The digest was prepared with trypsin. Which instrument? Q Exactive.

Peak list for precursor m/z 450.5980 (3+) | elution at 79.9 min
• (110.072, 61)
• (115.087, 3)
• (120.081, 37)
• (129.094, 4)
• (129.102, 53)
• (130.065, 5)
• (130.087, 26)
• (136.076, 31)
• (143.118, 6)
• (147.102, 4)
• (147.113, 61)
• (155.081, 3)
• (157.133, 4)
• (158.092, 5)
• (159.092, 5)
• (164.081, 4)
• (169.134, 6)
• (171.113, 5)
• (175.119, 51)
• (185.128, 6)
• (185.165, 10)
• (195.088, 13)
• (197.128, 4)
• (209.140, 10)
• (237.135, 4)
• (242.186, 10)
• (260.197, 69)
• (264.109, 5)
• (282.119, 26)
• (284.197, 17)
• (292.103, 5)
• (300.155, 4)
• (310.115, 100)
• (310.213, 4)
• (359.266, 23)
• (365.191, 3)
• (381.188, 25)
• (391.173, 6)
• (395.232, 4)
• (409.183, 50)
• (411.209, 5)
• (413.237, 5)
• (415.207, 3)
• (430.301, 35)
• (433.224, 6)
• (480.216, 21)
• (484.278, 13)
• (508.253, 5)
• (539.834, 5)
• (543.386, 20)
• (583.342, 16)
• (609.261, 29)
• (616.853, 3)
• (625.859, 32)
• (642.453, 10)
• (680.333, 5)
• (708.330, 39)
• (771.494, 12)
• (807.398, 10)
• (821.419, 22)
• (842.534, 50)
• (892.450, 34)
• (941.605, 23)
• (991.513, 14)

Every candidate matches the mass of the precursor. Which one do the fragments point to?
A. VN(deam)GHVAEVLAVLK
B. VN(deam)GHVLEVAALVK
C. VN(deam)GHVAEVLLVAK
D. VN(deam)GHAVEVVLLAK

A

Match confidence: near certain, 98%
Fragment ions: 110.07 (Imm-H); 129.10 (y1-H2O); 130.09 (y1-NH3); 143.12 (internal VA-CO); 147.11 (y1); 157.13 (internal LA-CO); 171.11 (internal VA); 185.13 (internal LA); 195.09 (internal GH); 209.14 (internal HV-CO); 237.14 (internal HV); 242.19 (y2-H2O); 260.20 (y2); 284.20 (internal VLA); 300.16 (internal VAE); 310.12 (internal N(deam)GH); 359.27 (y3); 365.19 (internal GHVA); 381.19 (a4); 391.17 (b4-H2O); 409.18 (b4); 413.24 (internal AEVL); 430.30 (y4); 508.25 (b5); 539.83 (y10++); 543.39 (y5); 616.85 (y12-H2O++); 625.86 (y12++); 642.45 (y6); 680.33 (a7); 708.33 (b7); 771.49 (y7); 807.40 (b8); 842.53 (y8); 941.61 (y9); 991.51 (b10)